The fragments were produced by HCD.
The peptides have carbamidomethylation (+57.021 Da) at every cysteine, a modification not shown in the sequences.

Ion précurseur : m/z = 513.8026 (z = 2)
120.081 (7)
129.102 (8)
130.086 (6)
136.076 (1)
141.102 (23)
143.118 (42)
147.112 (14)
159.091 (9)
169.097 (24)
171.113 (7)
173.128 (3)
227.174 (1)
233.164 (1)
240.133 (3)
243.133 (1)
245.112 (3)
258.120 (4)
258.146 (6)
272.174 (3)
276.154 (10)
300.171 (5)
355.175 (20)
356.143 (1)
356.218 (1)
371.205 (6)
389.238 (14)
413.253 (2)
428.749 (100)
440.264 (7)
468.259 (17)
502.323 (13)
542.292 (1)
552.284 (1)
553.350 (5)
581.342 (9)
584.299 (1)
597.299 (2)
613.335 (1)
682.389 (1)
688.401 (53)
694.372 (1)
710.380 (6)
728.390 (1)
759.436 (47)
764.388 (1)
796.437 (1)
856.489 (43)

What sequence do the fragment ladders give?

For the precursor at m/z 513.8026 in charge state 2+, the neutral mass is 1025.591 Da.

With water plus a proton (19.018) as the starting point, the y ladder from the C-terminus reads:
y1 147.112: +128.094 = K
y2 276.154: +129.042 = E
y3 389.238: +113.084 = L/I
y4 502.323: +113.085 = L/I
y5 688.401: +186.078 = W
y6 759.436: +71.035 = A
y7 856.489: +97.053 = P
Interval from the last y ion to the full peptide (MH+): 170.11 = maybe A + V, or G + L/I; order not shown

Sequence with mass gaps: <170.11>PAWLLEK. Mass does not tell L from I, so L stands for either.

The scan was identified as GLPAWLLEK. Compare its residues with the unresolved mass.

170.11: GL, 170.106 by calculation
The peptide's calculated mass is 1025.591 Da.

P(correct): 0.99
Peak assignments:
- y_7++, 428.75
- y_5, 688.40
- y_6, 759.44
- y_7, 856.49
- a_2, 143.12
- internal PA, 169.10
- internal PA-CO, 141.10
- internal PAW, 355.18
- internal LPAW, 468.26
- y_3, 389.24
- y_1, 147.11
- y_4, 502.32
- y_2, 276.15
- internal PAWLL, 581.34
- imm(W), 159.09
- y_1-H2O, 129.10
- b_2, 171.11
- y_1-NH3, 130.09
- internal AWL, 371.21
- y_2-H2O, 258.15
- internal PAWLLE, 710.38
- internal WL, 300.17
- internal WL-CO, 272.17
- internal WLL, 413.25
- internal LE, 243.13
- internal LLE, 356.22
- internal WLLE, 542.29
- internal LL, 227.17